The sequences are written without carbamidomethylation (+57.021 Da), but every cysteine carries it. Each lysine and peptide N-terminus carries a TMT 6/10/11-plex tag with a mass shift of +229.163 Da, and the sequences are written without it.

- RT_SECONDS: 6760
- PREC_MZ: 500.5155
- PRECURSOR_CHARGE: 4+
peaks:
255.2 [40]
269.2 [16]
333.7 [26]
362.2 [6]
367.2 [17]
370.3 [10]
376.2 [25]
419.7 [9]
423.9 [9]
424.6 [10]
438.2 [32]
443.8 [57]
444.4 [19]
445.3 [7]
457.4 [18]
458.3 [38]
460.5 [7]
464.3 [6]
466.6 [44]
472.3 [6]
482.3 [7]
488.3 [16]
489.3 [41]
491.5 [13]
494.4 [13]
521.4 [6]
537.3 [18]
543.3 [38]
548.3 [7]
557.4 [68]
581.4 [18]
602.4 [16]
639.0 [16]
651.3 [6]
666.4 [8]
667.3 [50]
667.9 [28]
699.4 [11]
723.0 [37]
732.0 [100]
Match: HAVEGDCDFHILK [confident]
Calculated monoisotopic mass: 1998.0399 Da
Mass error: -3.5 ppm
Bonds covered: 11 of 12
Source protein: Alpha-2-HS-glycoprotein (Ahsg, P24090)
Position in protein: 108-120
Organism: Rattus norvegicus
Neutral mass: 1998.033 Da
Termini: one end was not made by the enzyme
Residues whose order the peaks leave open: C7-D8
Assigned peaks: 269.2 b3++, 333.7 b4++, 362.2 b5++, 367.2 b1, 370.3 y4++, 376.2 y1, 419.7 b6++, 438.2 b2, 443.8 y5++, 466.6 b10+++, 472.3 y2-NH3, 488.3 y10+++, 489.3 y2, 521.4 y11+++, 537.3 b3, 548.3 b8-H2O++, 557.4 b8++, 581.4 y7++, 602.4 y3, 639.0 y8++, 666.4 b4, 667.3 y9++, 699.4 b10++, 732.0 y10++

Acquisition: Organism: Rattus norvegicus. Liver homogenised, or plasma depleted of six abundant proteins; SDS denaturation, TCEP/iodoacetamide, acetone precipitation, trypsin/LysC digest, TMT labelling, high-pH reversed-phase fractionation into 8 fractions; nanoLC C18 75 cm, Orbitrap Fusion Lumos SPS-MS3. Experimental condition: strain: Han Wistar (RjHan:WI); time: 12 weeks on diet; diet: CDAA and CSAA animals mixed in one TMT plex. Protease: trypsin. The spectra come from Orbitrap Fusion Lumos, and fragmentation was by CID. Fragment masses are of low resolution, good to about 0.5 m/z.